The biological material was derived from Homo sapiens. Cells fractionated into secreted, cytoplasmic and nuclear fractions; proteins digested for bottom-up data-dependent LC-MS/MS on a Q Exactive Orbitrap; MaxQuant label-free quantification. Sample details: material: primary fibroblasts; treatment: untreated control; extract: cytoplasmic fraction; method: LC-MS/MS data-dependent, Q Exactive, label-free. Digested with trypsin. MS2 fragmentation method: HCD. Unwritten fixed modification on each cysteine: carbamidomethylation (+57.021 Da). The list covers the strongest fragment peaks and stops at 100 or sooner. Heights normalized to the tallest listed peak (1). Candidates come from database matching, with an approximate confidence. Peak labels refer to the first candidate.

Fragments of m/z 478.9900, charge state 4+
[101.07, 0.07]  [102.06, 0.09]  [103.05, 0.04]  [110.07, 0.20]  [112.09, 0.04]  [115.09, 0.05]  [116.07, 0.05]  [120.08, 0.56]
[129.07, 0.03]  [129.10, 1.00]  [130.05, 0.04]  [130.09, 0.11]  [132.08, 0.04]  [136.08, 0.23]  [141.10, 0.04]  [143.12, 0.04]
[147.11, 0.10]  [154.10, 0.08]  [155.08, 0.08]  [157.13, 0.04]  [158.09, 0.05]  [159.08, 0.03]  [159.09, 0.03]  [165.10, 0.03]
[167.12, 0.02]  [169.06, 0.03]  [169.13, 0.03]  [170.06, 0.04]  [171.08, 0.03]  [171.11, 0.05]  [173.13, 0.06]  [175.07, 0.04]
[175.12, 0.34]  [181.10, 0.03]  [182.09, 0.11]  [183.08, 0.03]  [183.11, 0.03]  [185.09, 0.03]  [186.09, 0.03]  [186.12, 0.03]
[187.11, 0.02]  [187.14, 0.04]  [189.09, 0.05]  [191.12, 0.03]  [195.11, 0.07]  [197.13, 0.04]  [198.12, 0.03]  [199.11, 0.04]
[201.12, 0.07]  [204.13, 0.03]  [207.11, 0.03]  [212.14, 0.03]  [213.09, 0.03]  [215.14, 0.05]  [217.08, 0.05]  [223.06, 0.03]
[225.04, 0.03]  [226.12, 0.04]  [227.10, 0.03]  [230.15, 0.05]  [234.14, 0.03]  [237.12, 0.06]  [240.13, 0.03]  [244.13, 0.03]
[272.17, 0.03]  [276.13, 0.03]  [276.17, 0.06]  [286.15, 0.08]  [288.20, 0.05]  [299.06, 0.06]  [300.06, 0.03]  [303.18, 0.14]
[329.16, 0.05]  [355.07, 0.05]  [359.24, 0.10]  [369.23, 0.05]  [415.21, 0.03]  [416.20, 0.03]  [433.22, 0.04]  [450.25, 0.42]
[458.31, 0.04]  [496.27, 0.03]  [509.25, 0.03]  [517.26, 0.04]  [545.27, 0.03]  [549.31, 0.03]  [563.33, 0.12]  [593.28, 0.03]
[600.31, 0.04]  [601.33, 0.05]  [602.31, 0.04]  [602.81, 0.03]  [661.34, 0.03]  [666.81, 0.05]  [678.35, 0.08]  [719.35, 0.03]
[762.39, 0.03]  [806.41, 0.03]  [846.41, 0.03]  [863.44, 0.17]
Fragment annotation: {"y1+ +R": 175.12, "y2+ +Q": 303.18, "y3+ +F": 450.25, "y4+ +I": 563.33, "y5+ +D": 678.35, "y6+ +Q": 806.41, "y7+ +G": 863.44, "y8++ +K": 496.27, "y12++": 719.35, "y1-NH3+": 158.09, "y2-NH3+": 286.15, "y3-NH3+": 433.22, "y7-NH3+": 846.41, "y10-H2O++": 602.31, "y10-NH3++": 602.81, "b2-H2O+": 183.08, "b5-H2O+": 545.27, "b12-H2O++": 666.81, "a1+": 102.06, "immonium Q": 101.07, "immonium R-NH3": 112.09, "immonium F": 120.08}
Suggested sequence: Q[+0.9840]AFKSEETKGQDIFQR
Reliability: tentative
Next best: QAFKSEETKGQDIFQR via the M+1 peak (speculative)
A deamidated peptide is hard to tell from a heavier isotope of the unmodified one.
Protein match: DnaJ homolog subfamily C member 13 (DNAJC13, O75165)
Organism: Homo sapiens